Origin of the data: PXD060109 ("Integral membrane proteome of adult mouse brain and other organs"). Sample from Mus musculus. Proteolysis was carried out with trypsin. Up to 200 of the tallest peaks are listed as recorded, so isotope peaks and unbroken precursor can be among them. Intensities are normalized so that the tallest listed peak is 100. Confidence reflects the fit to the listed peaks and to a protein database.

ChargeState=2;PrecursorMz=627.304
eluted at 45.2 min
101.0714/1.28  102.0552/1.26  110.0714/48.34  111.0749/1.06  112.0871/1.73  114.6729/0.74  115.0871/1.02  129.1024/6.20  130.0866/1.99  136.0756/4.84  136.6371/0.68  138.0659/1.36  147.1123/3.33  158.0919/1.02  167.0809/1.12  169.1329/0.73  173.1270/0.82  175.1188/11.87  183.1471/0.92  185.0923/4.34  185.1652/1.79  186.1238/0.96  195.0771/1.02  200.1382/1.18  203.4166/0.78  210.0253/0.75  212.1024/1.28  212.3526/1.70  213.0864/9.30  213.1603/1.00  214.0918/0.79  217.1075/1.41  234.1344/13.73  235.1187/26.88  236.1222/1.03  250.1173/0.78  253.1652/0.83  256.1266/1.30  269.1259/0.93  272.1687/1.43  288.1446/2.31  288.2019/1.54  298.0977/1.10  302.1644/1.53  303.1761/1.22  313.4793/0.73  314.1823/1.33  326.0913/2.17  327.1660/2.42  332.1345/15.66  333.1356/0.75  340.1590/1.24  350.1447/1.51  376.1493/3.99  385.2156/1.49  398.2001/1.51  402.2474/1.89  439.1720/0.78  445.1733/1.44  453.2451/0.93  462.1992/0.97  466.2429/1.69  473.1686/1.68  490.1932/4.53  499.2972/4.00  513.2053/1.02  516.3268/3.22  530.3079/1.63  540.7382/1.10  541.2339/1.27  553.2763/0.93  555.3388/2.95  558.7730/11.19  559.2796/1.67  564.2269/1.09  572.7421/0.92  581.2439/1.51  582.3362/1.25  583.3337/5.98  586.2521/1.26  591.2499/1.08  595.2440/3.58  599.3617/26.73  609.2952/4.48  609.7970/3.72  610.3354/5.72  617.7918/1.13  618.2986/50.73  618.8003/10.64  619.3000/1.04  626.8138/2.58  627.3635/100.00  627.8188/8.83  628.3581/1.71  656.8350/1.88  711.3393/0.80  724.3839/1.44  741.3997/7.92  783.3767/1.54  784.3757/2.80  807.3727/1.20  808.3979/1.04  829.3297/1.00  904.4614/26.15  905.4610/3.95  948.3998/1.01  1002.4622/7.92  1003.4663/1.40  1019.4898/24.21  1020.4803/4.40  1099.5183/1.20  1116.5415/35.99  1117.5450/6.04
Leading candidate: HPDYNPQNIR
P(correct): 99%
PTMs: none
Formula: C54H80N18O17
Calculated mass: 1252.5949 Da
From protein: Cathepsin G (Ctsg, P28293)
Species: Mus musculus
Precursor neutral mass: 1252.593 Da
Residues whose order the peaks leave open: none
Annotated peaks:
mz,ion
101.0714,immonium Q
110.0714,immonium H
111.0749,immonium H 13C
112.0871,immonium R-NH3
136.0756,immonium Y
158.0919,y(1)-NH3+
175.1188,y(1)+
185.0923,internal PD-CO
212.1024,internal NP
213.0864,internal PD
214.0918,internal PD 13C
217.1075,b(2)-H2O+
235.1187,b(2)+
236.1222,b(2)+ 13C
288.2019,y(2)+
314.1823,y(5)++
332.1345,b(3)-H2O+
333.1356,b(3)-H2O+ 13C
340.1590,internal NPQ
350.1447,b(3)+
376.1493,internal PDY
385.2156,y(3)-NH3+
402.2474,y(3)+
453.2451,internal PQNI
490.1932,internal PDYN
513.2053,b(4)+
530.3079,y(4)+
558.7730,y(9)++
559.2796,y(9)++ 13C
610.3354,y(5)-NH3+
618.2986,p-H2O++
618.8003,p-H2O++ 13C
619.3000,p-H2O++ 13C2
741.3997,y(6)+
904.4614,y(7)+
905.4610,y(7)+ 13C
948.3998,b(8)-H2O+
1002.4622,y(8)-NH3+
1003.4663,y(8)-NH3+ 13C
1019.4898,y(8)+
1099.5183,y(9)-NH3+
1116.5415,y(9)+
1117.5450,y(9)+ 13C